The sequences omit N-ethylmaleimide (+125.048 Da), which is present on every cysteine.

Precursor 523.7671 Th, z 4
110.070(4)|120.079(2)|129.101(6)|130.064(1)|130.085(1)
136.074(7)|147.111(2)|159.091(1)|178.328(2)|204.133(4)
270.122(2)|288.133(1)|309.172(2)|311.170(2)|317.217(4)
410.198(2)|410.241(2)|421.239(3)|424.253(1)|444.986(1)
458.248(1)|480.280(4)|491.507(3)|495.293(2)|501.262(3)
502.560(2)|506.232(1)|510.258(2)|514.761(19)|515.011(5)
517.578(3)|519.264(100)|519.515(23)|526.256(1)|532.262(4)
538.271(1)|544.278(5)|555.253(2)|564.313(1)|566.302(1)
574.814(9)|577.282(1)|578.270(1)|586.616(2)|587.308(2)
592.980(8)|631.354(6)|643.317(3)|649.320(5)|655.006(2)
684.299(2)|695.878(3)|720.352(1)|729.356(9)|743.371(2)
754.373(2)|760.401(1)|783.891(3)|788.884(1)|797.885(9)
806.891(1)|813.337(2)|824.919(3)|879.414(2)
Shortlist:
  EWKEEEIFRIDHYLGK (prob. 99%)
Modified residues: none
Elemental formula: C97H142N24O28
Calculated monoisotopic mass: 2091.0425 Da
Intensity explained: 74%
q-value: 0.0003
Measured neutral mass: 2091.039 Da
Residues whose order the peaks leave open: F8-D11
Assignments: y1 at 147.111, y2 at 204.133, y3 at 317.217, y4 at 480.280, y5++ at 309.172, y9++ at 574.814, y10++ at 631.354, y10+++ at 421.239, y11++ at 695.878, y12++ at 760.401, y13++ at 824.919, y14+++ at 592.980, y14++++ at 444.986, y15+++ at 655.006, y15++++ at 491.507, b12++ at 806.891, b15+++ at 649.320, y1-H2O at 129.101, y1-NH3 at 130.085, y9-NH3++ at 566.302, b4-H2O at 555.253, b5-H2O at 684.299, b6-H2O at 813.337, b11-H2O++ at 729.356, b12-H2O++ at 797.885, b13-H2O++ at 879.414, a2 at 288.133, precursor-H2O++++ at 519.264, precursor-NH3++++ at 519.515, imm. H at 110.070, imm. F at 120.079, imm. Y at 136.074, imm. W at 159.091

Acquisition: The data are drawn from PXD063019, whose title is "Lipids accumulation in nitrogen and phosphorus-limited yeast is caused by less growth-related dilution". Species listed for the study: Yarrowia lipolytica and Rhodotorula toruloides. Recorded for this sample: strain: IFO0880; material: cells; method: label-free data-dependent acquisition, Orbitrap Fusion Lumos. Cleavage enzyme: trypsin. Dissociation method: HCD.